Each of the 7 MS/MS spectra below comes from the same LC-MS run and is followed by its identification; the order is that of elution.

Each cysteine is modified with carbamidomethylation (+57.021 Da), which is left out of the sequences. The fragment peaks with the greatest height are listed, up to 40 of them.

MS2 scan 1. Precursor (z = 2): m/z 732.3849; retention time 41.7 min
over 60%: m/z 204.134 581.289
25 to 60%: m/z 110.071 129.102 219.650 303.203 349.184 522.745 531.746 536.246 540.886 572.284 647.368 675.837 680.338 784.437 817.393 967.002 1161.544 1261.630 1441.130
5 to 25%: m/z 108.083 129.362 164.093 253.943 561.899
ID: LSGGDHIHSGTVVGK
Est. probability: 90%
Monoisotopic mass: 1462.7528 Da
Peak identities:
- H immonium, 110.071
- y1-H2O, 129.102
- y2, 204.134
- y3, 303.203
- b11-H2O^2, 522.745
- b11^2, 531.746
- b12-H2O^2, 572.284
- b12^2, 581.289
- y7, 647.368
- y14^2, 675.837
- b7, 680.338
- y8, 784.437
- b8, 817.393
- b12, 1161.544

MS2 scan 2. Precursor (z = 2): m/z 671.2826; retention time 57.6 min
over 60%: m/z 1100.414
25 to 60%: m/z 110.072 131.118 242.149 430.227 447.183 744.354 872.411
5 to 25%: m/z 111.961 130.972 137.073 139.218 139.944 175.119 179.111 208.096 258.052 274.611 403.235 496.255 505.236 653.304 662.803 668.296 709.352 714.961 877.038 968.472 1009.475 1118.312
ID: LQSDDDGDSSFR
Est. probability: 90%
Monoisotopic mass: 1340.5481 Da
Peak identities:
- y1, 175.119
- b2, 242.149
- y4, 496.255
- y6, 668.296
- y10, 1100.414

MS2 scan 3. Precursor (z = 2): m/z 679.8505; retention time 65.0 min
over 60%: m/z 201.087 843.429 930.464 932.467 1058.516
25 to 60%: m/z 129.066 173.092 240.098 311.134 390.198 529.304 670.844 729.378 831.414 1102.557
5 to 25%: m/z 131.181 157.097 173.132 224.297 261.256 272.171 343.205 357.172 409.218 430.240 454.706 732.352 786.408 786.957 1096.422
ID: QQAVTVENVGGEK
Est. probability: 90%
Monoisotopic mass: 1357.6838 Da
Peak identities:
- b2-NH3, 240.098
- b3-NH3, 311.134
- y4, 390.198
- b4-H2O, 409.218
- precursor-H2O^2, 670.844
- y7, 732.352
- y8, 831.414
- y9, 932.467

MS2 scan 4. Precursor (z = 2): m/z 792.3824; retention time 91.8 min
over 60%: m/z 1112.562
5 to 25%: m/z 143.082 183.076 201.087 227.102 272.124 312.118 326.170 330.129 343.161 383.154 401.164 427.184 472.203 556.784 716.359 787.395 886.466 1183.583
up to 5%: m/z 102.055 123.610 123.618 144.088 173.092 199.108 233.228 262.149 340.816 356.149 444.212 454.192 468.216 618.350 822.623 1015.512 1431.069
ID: EAEAAPEVAPEVESR
Est. probability: 99%
Monoisotopic mass: 1582.7475 Da
Peak identities:
- a1, 102.055
- AA internal, 143.082
- a2, 173.092
- b2-H2O, 183.076
- PE-CO internal, 199.108
- b2, 201.087
- PE internal, 227.102
- y2, 262.149
- AEA internal, 272.124
- b3-H2O, 312.118
- PEV internal, 326.170
- b3, 330.129
- AEAA internal, 343.161
- b4-H2O, 383.154
- b4, 401.164
- a5, 444.212
- b5-H2O, 454.192
- b5, 472.203
- y10^2, 556.784
- y6, 716.359
- y7, 787.395
- y8, 886.466
- y9, 1015.512
- y10, 1112.562
- y11, 1183.583

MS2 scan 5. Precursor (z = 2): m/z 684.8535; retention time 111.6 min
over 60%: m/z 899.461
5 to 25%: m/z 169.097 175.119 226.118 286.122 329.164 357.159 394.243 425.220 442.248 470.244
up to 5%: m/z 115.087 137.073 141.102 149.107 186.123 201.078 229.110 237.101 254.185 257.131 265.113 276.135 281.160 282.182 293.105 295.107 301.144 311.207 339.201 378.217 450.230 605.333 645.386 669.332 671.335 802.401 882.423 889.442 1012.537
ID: MGPAIPGGGEVVER
Est. probability: 90%
Monoisotopic mass: 1367.6867 Da
Peak identities:
- PA-CO internal, 141.102
- PA internal, 169.097
- y1, 175.119
- GPA internal, 226.118
- PAI internal, 282.182
- b3, 286.122
- a4, 329.164
- GPAI internal, 339.201
- b4, 357.159
- a5, 442.248
- y9^2, 450.230
- b5, 470.244
- y6-NH3, 671.335
- y8, 802.401
- y9-NH3, 882.423
- y9, 899.461
- y10, 1012.537

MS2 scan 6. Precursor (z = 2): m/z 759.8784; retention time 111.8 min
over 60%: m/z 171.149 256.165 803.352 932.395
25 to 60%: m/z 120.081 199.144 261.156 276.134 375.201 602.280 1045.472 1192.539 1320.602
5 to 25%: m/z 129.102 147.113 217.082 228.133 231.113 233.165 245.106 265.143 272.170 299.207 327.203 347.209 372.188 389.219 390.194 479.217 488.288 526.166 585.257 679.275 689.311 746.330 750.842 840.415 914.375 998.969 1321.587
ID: VVGAFLEGGSPDENK
Est. probability: 99%
Monoisotopic mass: 1517.7362 Da
Peak identities:
- F immonium, 120.081
- y1-H2O, 129.102
- y1, 147.113
- a2, 171.149
- b2, 199.144
- VGA internal, 228.133
- b3, 256.165
- y2, 261.156
- GAF internal, 276.134
- a4, 299.207
- b4, 327.203
- y3-H2O, 372.188
- VGAF internal, 375.201
- GAFL internal, 389.219
- y3, 390.194
- y5-NH3, 585.257
- y5, 602.280
- y6, 689.311
- y7, 746.330
- y8, 803.352
- y9-H2O, 914.375
- y9, 932.395
- y10, 1045.472
- y11, 1192.539
- y13, 1320.602

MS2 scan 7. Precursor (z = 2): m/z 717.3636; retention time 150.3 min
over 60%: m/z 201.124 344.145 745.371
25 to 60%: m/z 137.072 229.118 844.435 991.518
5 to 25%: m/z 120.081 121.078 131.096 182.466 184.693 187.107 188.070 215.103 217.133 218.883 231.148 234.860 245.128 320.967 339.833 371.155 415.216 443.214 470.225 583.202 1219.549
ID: DLDVFVPSDAVEK
Est. probability: 90%
Monoisotopic mass: 1432.7086 Da
Peak identities:
- F immonium, 120.081
- DV-CO internal, 187.107
- a2, 201.124
- DV internal, 215.103
- b2, 229.118
- b3, 344.145
- PSDA internal, 371.155
- a4, 415.216
- b4, 443.214
- PSDAV internal, 470.225
- y7, 745.371
- y8, 844.435

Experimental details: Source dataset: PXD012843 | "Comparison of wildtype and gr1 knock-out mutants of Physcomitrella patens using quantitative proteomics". Sample from Physcomitrium patens. Recorded for this sample: material: protonema; treatment: low light; mixed genotypes: wild type background (plastid roGFP2 sensor line) and gr1 knockout. Cleaved with trypsin. The instrument in this experiment was Q Exactive; ions were fragmented by HCD.